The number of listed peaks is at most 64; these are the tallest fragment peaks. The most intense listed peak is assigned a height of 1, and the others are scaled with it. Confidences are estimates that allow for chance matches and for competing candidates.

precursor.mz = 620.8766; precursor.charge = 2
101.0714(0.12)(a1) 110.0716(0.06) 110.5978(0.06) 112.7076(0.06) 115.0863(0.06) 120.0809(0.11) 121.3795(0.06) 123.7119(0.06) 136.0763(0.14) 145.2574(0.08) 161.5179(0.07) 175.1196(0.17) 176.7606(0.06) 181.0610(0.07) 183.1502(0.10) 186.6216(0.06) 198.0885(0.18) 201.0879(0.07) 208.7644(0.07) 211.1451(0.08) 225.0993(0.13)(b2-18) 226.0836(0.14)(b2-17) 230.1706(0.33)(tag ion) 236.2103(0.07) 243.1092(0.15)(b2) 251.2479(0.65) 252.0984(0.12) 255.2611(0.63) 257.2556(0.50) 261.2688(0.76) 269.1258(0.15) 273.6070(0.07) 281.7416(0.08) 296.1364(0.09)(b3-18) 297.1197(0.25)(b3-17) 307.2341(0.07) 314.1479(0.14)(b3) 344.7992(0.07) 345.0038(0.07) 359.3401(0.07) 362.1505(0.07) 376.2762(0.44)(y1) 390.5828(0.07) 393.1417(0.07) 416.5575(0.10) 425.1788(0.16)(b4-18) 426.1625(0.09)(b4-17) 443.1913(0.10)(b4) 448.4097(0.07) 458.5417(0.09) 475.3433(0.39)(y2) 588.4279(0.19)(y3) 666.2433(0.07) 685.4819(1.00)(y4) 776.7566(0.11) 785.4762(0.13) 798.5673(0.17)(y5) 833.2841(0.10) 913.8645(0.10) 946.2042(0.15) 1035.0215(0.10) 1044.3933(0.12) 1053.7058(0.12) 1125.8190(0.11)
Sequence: QNAELPLVK[+229.1629] (high)
Calculated mass: 1239.7390 Da; Mass error: -0.3 ppm; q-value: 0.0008; Source protein: Elongation factor 1 alpha-like protein (MGAL_10B005980, A0A8B6H473); Position in protein: 575-583; Observed mass: 1239.739 Da

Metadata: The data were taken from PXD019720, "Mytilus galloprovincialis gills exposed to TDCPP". Taxon: Mytilus galloprovincialis. Protease for the digest: trypsin. The spectra were recorded on LTQ Orbitrap Elite.